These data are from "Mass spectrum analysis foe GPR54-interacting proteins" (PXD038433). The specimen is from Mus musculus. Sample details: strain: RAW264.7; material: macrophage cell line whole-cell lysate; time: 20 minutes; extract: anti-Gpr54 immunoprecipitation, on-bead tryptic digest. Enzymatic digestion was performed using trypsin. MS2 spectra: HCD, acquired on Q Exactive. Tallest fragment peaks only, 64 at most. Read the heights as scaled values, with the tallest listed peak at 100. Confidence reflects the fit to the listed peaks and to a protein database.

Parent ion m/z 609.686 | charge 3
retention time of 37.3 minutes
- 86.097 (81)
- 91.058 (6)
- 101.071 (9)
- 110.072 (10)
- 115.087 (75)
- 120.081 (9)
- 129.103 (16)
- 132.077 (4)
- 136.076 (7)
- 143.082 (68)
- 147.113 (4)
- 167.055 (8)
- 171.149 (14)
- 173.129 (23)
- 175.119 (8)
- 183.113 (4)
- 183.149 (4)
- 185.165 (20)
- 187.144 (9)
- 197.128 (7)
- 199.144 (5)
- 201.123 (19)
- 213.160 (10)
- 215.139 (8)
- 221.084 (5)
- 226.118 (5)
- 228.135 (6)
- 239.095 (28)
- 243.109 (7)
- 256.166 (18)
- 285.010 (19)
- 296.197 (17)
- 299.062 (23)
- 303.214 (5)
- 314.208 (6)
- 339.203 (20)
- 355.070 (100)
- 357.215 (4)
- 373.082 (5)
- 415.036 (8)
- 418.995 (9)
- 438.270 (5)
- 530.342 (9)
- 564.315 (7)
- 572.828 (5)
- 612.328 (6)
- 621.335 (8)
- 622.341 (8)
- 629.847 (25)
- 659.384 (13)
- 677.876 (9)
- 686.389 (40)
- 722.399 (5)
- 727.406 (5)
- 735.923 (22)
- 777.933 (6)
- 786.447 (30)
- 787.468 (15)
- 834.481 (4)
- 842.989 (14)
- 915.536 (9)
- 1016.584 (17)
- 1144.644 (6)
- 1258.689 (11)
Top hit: (carb)-VLTVINQTQKENLRK
Estimated confidence: 85%
Could also be: none
PTMs: carbamylation on the N-terminus
Formula: C78H139N25O25
Intensity explained: 69%
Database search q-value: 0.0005
Taxon: Mus musculus
Neutral mass: 1826.036 Da
Ion assignments: immonium L/I 86.097 | immonium Q 101.071 | a1 115.087 | y1-H2O 129.103 | b1 143.082 | y1 147.113 | int. TV-CO 173.129 | int. TV-H2O 183.113 | int. VI-CO 185.165 | int. LT-CO 187.144 | int. LT-H2O 197.128 | int. TV 201.123 | int. VI 213.160 | int. LT 215.139 | int. IN 228.135 | int. NQ 243.109 | b2 256.166 | int. LTV-H2O 296.197 | y2 303.214 | int. LTV 314.208 | b3-H2O 339.203 | b3 357.215 | b4-H2O 438.270 | y4 530.342 | y9-NH3²⁺ 564.315 | y9²⁺ 572.828 | y10-NH3²⁺ 621.335 | y10²⁺ 629.847 | y5 659.384 | y11-NH3²⁺ 677.876 | y11²⁺ 686.389 | y12-NH3²⁺ 727.406 | y12²⁺ 735.923 | y13-NH3²⁺ 777.933 | y13²⁺ 786.447 | y14-NH3²⁺ 834.481 | y14²⁺ 842.989 | y7 915.536 | y8 1016.584 | y9 1144.644 | y10 1258.689